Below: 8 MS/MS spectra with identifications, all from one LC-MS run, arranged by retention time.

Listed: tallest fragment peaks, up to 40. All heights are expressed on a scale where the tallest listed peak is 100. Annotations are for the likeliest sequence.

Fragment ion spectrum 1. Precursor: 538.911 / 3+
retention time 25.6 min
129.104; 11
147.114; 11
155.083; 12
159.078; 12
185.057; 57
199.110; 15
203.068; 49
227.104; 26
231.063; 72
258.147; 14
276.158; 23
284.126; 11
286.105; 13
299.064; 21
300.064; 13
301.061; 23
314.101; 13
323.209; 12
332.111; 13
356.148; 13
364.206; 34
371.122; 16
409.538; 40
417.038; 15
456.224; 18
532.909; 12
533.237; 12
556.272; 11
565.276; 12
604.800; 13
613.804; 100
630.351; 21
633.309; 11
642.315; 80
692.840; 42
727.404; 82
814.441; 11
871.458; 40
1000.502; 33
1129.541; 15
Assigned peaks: 129.10 -> y1-H2O; 147.11 -> y1; 155.08 -> internal-GP; 159.08 -> internal-TG; 199.11 -> internal-PE-CO; 203.07 -> a2; 227.10 -> internal-PE; 231.06 -> b2; 258.15 -> y2-H2O; 276.16 -> y2; 284.13 -> internal-GPE; 314.10 -> b3-H2O; 323.21 -> internal-PPK; 332.11 -> b3; 356.15 -> internal-PEE; 364.21 -> y6(2+); 371.12 -> b4-H2O; 532.91 -> parent-H2O(3+); 533.24 -> parent-NH3(3+); 556.27 -> y10-H2O(2+); 565.28 -> y10(2+); 604.80 -> y11-H2O(2+); 613.80 -> y11(2+); 630.35 -> y5; 633.31 -> y12-H2O(2+); 642.32 -> y12(2+); 692.84 -> y13(2+); 727.40 -> y6; 814.44 -> y7; 871.46 -> y8; 1000.50 -> y9; 1129.54 -> y10
Assignment: DDTGPEEGSPPKEEK (99%)

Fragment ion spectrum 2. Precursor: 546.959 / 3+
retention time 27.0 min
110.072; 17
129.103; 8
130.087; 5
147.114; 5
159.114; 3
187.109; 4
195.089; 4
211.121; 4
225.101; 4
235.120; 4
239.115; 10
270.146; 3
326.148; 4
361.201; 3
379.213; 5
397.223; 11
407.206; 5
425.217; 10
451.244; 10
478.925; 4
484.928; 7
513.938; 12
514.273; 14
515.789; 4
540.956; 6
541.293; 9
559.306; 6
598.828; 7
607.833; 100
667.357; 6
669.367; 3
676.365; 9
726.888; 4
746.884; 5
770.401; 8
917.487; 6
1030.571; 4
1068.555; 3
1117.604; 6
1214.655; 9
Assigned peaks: 110.07 -> immonium H; 129.10 -> y1-H2O; 130.09 -> y1-NH3; 147.11 -> y1; 159.11 -> a2; 187.11 -> b2; 211.12 -> internal-TH-CO; 235.12 -> internal-HP; 239.12 -> internal-TH; 270.15 -> b3-H2O; 326.15 -> internal-STH; 397.22 -> a4; 407.21 -> b4-H2O; 425.22 -> b4; 451.24 -> y13(3+); 484.93 -> y14(3+); 513.94 -> y15(3+); 514.27 -> y15(3+) iso1; 515.79 -> y10(2+); 540.96 -> parent-H2O(3+); 541.29 -> parent-H2O(3+) iso1; 559.31 -> y11(2+); 598.83 -> y12-H2O(2+); 607.83 -> y12(2+); 667.36 -> y13-H2O(2+); 676.37 -> y13(2+); 726.89 -> y14(2+); 746.88 -> b15(2+); 770.40 -> y15(2+); 917.49 -> y9; 1030.57 -> y10; 1117.60 -> y11; 1214.66 -> y12
Assignment: VSTHPSLSQRPGGSTK (99%)

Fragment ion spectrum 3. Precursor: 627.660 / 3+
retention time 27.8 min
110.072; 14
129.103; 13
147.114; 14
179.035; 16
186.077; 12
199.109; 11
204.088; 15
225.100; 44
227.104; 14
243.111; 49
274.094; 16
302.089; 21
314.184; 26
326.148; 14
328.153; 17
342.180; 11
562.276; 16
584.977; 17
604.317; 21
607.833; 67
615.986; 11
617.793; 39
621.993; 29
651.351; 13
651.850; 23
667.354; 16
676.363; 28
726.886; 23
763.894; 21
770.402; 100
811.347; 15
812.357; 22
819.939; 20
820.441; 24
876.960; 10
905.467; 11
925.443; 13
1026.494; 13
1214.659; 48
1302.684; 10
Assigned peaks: 110.07 -> immonium H; 129.10 -> y1-H2O; 147.11 -> y1; 225.10 -> b3-H2O; 243.11 -> b3; 314.18 -> a4; 326.15 -> internal-STH; 342.18 -> b4; 584.98 -> y17(3+); 607.83 -> y12(2+); 621.99 -> parent-NH3(3+); 667.35 -> y13-H2O(2+); 676.36 -> y13(2+); 726.89 -> y14(2+); 770.40 -> y15(2+); 819.94 -> y16(2+); 820.44 -> y16(2+) iso1; 876.96 -> y17(2+); 905.47 -> y18(2+); 1214.66 -> y12
Assignment: AGNVSTHPSLSQRPGGSTK (90%)

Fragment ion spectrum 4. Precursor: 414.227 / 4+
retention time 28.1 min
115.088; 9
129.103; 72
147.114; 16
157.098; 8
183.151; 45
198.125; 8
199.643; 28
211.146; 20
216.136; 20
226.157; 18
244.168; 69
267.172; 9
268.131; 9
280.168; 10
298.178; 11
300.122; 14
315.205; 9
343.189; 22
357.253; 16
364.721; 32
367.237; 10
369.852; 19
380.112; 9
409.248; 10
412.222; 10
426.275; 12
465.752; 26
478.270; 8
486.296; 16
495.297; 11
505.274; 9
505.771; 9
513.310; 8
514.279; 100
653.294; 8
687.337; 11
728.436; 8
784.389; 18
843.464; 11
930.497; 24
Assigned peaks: 129.10 -> y1-H2O; 147.11 -> y1; 157.10 -> b3(2+); 183.15 -> internal-PI-CO; 198.13 -> b2-H2O; 211.15 -> internal-PI; 216.14 -> b2; 226.16 -> y2-H2O; 244.17 -> y2; 280.17 -> internal-PIS-H2O; 298.18 -> internal-PIS; 300.12 -> internal-PSD; 343.19 -> y9(3+); 357.25 -> y3; 364.72 -> y6(2+); 409.25 -> b4-NH3; 412.22 -> internal-PISN; 426.28 -> b4; 465.75 -> y8(2+); 486.30 -> y4; 495.30 -> b5-H2O; 505.27 -> y9-H2O(2+); 505.77 -> y9-NH3(2+); 513.31 -> b5; 514.28 -> y9(2+); 728.44 -> y6; 843.46 -> y7; 930.50 -> y8
Assignment: SKPISNPSDNKELPK (99%)

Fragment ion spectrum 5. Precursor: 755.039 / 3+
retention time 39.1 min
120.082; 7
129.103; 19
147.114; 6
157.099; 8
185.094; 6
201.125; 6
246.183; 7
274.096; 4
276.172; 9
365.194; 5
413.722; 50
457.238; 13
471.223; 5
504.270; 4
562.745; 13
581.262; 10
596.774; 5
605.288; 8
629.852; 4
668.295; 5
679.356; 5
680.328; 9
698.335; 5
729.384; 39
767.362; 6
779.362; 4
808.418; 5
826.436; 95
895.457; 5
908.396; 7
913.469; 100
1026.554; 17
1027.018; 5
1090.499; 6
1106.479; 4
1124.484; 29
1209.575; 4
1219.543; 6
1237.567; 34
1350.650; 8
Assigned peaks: 120.08 -> immonium F; 129.10 -> y1-H2O; 147.11 -> y1; 157.10 -> internal-SP-CO; 185.09 -> internal-SP; 201.13 -> internal-IS; 246.18 -> y2; 276.17 -> b2; 365.19 -> y6(2+); 413.72 -> y7(2+); 457.24 -> y8(2+); 504.27 -> y4; 562.75 -> b10(2+); 581.26 -> internal-PPQEE; 680.33 -> internal-PPQEEV; 729.38 -> y6; 779.36 -> b7; 808.42 -> y7-H2O; 826.44 -> y7; 895.46 -> y8-H2O; 913.47 -> y8; 1026.55 -> y9; 1106.48 -> b10-H2O; 1124.48 -> b10; 1209.58 -> a11; 1237.57 -> b11; 1350.65 -> b12
Assignment: FKTESGEETDLISPPQEEVK (99%)

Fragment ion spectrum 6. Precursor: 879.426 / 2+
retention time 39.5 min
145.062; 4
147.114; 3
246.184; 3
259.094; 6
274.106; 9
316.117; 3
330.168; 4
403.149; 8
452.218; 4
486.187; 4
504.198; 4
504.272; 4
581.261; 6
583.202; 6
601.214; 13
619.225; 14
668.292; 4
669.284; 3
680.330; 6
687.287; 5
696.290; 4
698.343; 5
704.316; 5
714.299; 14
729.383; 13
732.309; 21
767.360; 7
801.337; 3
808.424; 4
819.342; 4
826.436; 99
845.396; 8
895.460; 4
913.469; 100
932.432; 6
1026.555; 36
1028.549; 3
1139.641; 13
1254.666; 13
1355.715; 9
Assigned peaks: 145.06 -> b2; 147.11 -> y1; 246.18 -> y2; 259.09 -> internal-EE; 274.11 -> b3; 316.12 -> internal-GEE; 330.17 -> internal-TDL; 403.15 -> b4; 452.22 -> internal-PPQE; 486.19 -> b5-H2O; 504.20 -> b5; 504.27 -> y4; 581.26 -> internal-PPQEE; 601.21 -> b6-H2O; 619.23 -> b6; 680.33 -> internal-PPQEEV; 704.32 -> a7; 714.30 -> b7-H2O; 729.38 -> y6; 732.31 -> b7; 808.42 -> y7-H2O; 826.44 -> y7; 845.40 -> b8; 895.46 -> y8-H2O; 913.47 -> y8; 932.43 -> b9; 1026.56 -> y9; 1139.64 -> y10; 1254.67 -> y11; 1355.72 -> y12
Assignment: SGEETDLISPPQEEVK (99%)

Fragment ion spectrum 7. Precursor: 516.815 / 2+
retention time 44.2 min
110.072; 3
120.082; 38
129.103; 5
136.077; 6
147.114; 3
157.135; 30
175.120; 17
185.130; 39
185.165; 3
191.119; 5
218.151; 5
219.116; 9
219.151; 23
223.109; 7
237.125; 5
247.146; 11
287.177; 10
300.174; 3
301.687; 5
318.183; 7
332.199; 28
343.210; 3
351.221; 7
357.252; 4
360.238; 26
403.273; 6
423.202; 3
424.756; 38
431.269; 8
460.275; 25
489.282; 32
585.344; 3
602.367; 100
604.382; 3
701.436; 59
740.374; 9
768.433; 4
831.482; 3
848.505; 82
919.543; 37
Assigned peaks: 120.08 -> immonium F; 157.14 -> a2; 175.12 -> y1; 185.13 -> b2; 191.12 -> internal-AF-CO; 219.12 -> internal-AF; 219.15 -> internal-FV-CO; 247.15 -> internal-FV; 301.69 -> y5(2+); 318.18 -> internal-AFV; 332.20 -> b3; 343.21 -> y3-NH3; 351.22 -> y6(2+); 360.24 -> y3; 403.27 -> a4; 424.76 -> y7(2+); 431.27 -> b4; 460.28 -> y8(2+); 489.28 -> y4; 585.34 -> y5-NH3; 602.37 -> y5; 701.44 -> y6; 831.48 -> y7-NH3; 848.51 -> y7; 919.54 -> y8
Assignment: IAFVLEGKR (99%)

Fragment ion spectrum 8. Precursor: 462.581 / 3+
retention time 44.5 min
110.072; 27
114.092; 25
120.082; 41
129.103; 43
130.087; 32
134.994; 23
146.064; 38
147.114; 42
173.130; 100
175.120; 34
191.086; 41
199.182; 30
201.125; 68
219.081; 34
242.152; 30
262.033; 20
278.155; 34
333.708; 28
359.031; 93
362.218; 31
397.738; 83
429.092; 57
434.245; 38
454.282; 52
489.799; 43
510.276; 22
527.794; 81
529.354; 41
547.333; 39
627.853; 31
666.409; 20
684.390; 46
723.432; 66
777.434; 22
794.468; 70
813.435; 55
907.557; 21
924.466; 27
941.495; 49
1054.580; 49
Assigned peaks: 110.07 -> immonium H; 129.10 -> y1-H2O; 130.09 -> y1-NH3; 147.11 -> y1; 191.09 -> a2; 219.08 -> b2; 278.16 -> y2; 434.25 -> y4; 527.79 -> y9(2+); 547.33 -> y5; 627.85 -> y11(2+); 684.39 -> y6; 813.44 -> y7; 924.47 -> y8-NH3; 941.50 -> y8; 1054.58 -> y9
Assignment: MSILQEHIGVMK (99%)

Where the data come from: Sampled organism(s): Homo sapiens. Peptide fragmentation: HCD.